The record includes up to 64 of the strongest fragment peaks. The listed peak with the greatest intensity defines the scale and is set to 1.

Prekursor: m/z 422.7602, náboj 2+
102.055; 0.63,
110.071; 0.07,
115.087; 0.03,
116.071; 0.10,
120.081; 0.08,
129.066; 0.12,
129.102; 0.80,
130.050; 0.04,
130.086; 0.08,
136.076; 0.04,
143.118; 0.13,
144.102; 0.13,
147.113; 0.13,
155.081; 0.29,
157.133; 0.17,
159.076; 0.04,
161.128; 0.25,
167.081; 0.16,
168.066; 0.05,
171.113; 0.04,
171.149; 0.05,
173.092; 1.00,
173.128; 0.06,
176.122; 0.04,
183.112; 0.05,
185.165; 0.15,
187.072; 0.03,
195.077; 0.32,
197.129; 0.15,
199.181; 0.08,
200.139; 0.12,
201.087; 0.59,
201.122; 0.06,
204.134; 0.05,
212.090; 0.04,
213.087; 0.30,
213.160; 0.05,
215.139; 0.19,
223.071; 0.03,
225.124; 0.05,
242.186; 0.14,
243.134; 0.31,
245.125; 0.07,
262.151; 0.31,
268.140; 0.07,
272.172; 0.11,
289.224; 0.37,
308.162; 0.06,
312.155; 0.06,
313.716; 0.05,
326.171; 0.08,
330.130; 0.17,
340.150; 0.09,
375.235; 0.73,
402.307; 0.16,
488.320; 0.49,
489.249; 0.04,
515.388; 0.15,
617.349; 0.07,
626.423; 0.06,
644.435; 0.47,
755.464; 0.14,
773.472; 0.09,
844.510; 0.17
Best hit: AELELK[Methyl]K [0.60]; AEELLK[Methyl]K [0.25]
The order of two neighbouring residues is in doubt.
Neutral mass: 843.506 Da
Fragment assignments, taking the likeliest candidate:
ion	m/z
y_1+	147.113
y_2+	289.224
y_3+	402.307
y_5+	644.435
y_6+	773.472
b_2+	201.087
y_1-H2O+	129.102
y_1-NH3+	130.086
y_5-H2O+	626.423
y_5-H2O++	313.716
y_6-H2O+	755.464
a_2+	173.092
precursor+	844.510
E immonium	102.055

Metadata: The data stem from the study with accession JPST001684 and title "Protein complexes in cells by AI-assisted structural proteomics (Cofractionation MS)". Taxonomy: Bacillus subtilis subsp. subtilis str. 168. Recorded for this sample: strain: 168. Digestion of the proteins employed trypsin. The instrument was Q Exactive.